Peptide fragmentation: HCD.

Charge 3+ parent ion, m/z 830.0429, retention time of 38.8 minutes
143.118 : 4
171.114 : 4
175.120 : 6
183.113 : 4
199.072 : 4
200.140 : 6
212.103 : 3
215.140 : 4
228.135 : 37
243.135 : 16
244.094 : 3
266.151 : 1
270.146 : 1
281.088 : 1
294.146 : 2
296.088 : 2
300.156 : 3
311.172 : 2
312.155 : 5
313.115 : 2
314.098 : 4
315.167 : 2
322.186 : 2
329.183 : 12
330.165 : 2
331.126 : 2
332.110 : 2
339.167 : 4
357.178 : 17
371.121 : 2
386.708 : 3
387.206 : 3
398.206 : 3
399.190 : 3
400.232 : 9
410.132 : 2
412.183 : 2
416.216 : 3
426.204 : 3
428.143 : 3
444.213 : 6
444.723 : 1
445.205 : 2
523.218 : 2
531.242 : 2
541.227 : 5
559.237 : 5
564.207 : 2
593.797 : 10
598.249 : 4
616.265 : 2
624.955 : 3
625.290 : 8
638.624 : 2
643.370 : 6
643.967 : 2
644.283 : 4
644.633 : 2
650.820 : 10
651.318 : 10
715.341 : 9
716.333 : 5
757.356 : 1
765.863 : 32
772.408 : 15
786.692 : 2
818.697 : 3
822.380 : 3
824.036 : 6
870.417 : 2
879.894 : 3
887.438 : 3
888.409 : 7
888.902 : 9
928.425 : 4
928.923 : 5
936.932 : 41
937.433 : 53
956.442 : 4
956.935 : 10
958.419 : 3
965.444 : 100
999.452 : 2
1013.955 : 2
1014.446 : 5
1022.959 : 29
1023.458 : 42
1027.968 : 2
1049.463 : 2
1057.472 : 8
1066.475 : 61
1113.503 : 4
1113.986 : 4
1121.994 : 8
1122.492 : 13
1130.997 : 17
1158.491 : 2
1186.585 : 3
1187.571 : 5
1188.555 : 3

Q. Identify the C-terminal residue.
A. Arginine (R).

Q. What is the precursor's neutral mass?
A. Result 2487.107 Da; calc: (m/z − 1.00728) × 3.

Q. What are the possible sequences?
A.
- GGLESDGPNMTENGLEDESRPQR - 99%

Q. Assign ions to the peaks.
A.
mz,ion
143.118,int(GL-CO)
171.114,int(GL)
175.120,y1
200.140,a3
212.103,int(PN)
215.140,int(LE-CO)
228.135,b3
243.135,int(LE)
244.094,int(EN)
300.156,int(GLE)
312.155,int(LES-H2O)
314.098,int(ESD-H2O)
322.186,y5 2+
329.183,a4
330.165,int(LES)
332.110,int(ESD)
339.167,b4-H2O
357.178,b4
386.708,y6 2+
400.232,y3
416.216,a5
426.204,b5-H2O
444.213,b5
531.242,a6
541.227,b6-H2O
559.237,b6
593.797,y10 2+
598.249,b7-H2O
616.265,b7
643.370,y5
650.820,y11 2+
651.318,y11 2+ iso1
715.341,y12 2+
757.356,y13-NH3 2+
765.863,y13 2+
772.408,y6
822.380,y14-H2O 2+
824.036,p-H2O 3+
870.417,y7-NH3
879.894,y15-NH3 2+
887.438,y7
888.409,y15 2+
928.425,y16-NH3 2+
928.923,y16-NH3 2+ iso1
936.932,y16 2+
937.433,y16 2+ iso1
956.442,y17-H2O 2+
956.935,y17-NH3 2+
965.444,y17 2+
999.452,y8-NH3
1013.955,y18-H2O 2+
1014.446,y18-NH3 2+
1022.959,y18 2+
1023.458,y18 2+ iso1
1057.472,y19-H2O 2+
1066.475,y19 2+
1121.994,y20-H2O 2+
1122.492,y20-NH3 2+
1130.997,y20 2+
1186.585,y10